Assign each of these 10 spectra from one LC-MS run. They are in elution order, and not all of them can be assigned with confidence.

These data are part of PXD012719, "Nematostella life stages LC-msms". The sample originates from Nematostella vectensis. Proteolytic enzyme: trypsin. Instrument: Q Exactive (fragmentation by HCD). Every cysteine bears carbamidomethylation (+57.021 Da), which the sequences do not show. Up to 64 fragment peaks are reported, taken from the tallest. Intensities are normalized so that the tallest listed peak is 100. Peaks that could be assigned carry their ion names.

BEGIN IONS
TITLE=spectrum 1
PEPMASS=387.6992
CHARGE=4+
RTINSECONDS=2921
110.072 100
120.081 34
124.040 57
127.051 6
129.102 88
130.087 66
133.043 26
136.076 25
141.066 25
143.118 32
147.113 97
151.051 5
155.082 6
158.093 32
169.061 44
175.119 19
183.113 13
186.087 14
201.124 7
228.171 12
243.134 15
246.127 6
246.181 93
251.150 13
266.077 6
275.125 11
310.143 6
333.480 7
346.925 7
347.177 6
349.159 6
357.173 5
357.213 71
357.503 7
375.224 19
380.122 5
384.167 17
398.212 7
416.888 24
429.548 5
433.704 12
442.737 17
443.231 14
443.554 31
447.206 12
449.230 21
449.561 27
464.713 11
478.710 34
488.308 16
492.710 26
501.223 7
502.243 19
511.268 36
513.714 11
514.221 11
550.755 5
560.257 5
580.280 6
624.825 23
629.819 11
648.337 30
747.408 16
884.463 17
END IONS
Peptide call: unidentified

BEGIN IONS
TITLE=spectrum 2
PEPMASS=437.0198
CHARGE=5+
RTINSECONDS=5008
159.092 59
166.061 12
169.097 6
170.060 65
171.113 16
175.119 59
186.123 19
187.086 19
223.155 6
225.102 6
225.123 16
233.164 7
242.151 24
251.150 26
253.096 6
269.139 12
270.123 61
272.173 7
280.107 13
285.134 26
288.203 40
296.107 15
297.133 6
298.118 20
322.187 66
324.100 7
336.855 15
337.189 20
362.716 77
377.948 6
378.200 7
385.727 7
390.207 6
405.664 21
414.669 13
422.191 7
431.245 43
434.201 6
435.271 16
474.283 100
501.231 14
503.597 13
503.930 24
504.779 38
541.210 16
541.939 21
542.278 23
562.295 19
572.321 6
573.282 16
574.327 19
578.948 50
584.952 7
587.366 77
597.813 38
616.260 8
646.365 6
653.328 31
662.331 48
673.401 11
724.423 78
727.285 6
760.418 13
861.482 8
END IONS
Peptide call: none found

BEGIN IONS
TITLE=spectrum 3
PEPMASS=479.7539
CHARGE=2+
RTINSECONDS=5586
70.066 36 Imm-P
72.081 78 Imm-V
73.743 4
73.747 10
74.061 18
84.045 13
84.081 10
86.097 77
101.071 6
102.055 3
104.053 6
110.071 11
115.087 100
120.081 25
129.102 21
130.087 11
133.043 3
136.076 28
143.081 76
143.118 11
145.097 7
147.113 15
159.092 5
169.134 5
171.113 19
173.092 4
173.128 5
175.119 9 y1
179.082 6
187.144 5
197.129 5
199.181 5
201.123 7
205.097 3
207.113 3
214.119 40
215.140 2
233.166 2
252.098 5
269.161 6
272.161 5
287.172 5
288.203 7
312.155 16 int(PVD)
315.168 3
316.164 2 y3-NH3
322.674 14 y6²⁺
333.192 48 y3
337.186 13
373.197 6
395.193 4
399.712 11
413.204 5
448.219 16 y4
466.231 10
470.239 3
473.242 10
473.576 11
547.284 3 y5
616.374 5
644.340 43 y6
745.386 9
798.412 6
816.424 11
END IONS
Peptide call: ARSPVDSAR - 35%; other - 65%

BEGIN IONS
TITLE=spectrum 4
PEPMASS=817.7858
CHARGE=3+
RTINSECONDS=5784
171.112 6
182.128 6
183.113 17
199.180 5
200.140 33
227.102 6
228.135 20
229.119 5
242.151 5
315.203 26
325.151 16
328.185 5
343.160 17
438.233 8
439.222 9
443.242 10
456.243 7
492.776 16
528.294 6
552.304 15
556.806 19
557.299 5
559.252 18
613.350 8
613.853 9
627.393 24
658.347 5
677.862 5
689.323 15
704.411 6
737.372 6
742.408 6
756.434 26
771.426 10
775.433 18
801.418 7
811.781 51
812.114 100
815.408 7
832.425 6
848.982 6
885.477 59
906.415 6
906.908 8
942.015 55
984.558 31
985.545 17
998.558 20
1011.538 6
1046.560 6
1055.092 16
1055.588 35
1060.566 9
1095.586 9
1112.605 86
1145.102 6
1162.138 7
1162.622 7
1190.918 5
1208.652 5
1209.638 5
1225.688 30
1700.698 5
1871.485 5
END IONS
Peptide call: not identified

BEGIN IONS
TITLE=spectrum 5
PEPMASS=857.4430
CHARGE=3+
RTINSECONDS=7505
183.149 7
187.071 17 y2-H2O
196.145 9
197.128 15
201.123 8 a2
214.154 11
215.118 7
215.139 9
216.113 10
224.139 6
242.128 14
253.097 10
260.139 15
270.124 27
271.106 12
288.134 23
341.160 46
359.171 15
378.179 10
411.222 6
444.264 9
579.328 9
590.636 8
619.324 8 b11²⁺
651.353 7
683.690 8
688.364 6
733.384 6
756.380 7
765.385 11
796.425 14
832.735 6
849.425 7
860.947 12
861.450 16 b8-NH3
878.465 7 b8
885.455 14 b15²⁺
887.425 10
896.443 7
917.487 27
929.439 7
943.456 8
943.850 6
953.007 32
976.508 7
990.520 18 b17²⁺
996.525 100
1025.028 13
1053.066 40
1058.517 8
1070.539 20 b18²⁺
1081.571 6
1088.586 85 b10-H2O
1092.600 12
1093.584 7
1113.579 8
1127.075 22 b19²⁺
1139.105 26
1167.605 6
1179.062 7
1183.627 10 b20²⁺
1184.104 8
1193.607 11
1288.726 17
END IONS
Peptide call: DLIGHKVDLDMVYRNPICLLEG - 85%; other - 15%
Matched intensity: 23%
Backbone bonds with an ion: 7 of 21
Protein's organism: Nematostella vectensis

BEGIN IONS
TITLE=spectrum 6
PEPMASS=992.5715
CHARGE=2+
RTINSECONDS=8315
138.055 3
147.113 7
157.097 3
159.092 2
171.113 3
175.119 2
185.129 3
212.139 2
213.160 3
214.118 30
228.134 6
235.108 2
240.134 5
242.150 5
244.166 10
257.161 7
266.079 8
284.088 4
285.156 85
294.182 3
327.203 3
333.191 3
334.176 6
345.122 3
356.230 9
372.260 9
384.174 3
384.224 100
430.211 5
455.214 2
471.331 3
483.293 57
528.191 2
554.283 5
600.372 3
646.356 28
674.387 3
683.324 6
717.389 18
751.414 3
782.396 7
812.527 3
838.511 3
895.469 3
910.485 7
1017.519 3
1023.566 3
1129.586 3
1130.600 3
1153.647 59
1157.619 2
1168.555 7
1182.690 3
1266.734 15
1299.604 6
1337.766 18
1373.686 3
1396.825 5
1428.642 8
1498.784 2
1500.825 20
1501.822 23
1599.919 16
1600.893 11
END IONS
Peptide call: none found

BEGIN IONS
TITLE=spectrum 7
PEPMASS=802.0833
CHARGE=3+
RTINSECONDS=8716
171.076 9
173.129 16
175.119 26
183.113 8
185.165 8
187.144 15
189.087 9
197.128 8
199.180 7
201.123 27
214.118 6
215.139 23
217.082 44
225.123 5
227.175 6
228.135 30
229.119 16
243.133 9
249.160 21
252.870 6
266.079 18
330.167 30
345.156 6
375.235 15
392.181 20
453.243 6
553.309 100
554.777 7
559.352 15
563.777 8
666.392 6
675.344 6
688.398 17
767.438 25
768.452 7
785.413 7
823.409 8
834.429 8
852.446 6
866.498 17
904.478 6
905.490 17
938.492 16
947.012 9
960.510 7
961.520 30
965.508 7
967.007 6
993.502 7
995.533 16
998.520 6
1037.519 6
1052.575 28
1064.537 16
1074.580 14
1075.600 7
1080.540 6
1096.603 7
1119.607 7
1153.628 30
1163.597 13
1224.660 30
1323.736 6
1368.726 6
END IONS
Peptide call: no confident match

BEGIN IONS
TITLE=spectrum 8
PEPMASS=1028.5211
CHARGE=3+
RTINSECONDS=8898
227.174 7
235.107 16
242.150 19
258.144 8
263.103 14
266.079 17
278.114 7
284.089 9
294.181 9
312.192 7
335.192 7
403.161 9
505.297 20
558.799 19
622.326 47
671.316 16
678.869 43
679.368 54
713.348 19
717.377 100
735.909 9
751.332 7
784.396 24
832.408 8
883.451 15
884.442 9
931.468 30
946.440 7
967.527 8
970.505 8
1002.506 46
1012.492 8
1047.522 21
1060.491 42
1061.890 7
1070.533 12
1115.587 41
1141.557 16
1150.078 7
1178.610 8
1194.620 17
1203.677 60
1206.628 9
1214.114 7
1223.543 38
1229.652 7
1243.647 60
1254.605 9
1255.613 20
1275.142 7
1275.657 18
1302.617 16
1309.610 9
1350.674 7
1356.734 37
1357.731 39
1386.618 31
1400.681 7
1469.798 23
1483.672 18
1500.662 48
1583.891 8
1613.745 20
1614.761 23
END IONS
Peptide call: no confident match

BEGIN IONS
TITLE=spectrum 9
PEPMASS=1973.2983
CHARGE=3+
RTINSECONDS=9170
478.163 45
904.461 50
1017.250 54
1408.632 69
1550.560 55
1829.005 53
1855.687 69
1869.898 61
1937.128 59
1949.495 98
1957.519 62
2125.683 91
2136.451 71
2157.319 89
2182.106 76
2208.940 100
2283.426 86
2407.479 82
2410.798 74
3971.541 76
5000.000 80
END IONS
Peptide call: not identified

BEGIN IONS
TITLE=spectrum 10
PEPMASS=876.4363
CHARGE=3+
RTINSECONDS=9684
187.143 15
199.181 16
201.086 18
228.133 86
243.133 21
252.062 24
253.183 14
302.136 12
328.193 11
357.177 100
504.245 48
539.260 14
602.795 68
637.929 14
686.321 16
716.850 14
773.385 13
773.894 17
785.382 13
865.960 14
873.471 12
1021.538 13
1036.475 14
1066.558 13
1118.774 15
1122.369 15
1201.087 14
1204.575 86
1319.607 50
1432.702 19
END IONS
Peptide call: none found